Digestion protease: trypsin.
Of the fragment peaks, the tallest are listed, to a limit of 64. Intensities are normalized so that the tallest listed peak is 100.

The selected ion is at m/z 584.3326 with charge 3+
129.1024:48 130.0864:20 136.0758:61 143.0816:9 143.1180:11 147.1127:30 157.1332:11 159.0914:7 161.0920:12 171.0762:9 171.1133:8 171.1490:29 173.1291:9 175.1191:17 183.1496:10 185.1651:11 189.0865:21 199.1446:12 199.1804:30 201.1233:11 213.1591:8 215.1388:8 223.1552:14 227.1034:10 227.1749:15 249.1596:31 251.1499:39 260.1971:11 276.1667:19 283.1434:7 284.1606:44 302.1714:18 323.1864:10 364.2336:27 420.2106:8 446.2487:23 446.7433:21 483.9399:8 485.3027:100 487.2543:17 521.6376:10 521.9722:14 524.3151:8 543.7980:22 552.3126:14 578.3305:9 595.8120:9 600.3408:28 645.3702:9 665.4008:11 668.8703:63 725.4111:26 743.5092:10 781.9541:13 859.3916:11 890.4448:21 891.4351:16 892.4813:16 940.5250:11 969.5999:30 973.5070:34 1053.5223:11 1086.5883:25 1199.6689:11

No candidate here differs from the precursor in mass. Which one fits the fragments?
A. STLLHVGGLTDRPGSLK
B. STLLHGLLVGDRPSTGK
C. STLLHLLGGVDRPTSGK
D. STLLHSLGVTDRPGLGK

C, that is, STLLHLLGGVDRPTSGK.

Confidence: near certain
Marked peaks: y13++ (668.8703) | y1-H2O (129.1024) | b3-H2O (284.1606) | y10 (973.5070) | y1 (147.1127) | y12++ (600.3408) | internal-LLH (364.2336) | y14++ (725.4111) | y11 (1086.5883) | y11++ (543.7980) | b2 (189.0865) | y1-NH3 (130.0864) | b3 (302.1714) | y10++ (487.2543) | b5 (552.3126) | y15+++ isotope (521.9722) | y15++ (781.9541) | a2 (161.0920) | b6 (665.4008) | y12 (1199.6689) | y15+++ (521.6376) | y6++ (323.1864) | prec-H2O+++ (578.3305) | y6 (645.3702) | b2-H2O (171.0762) | y14+++ (483.9399) | a5 (524.3151)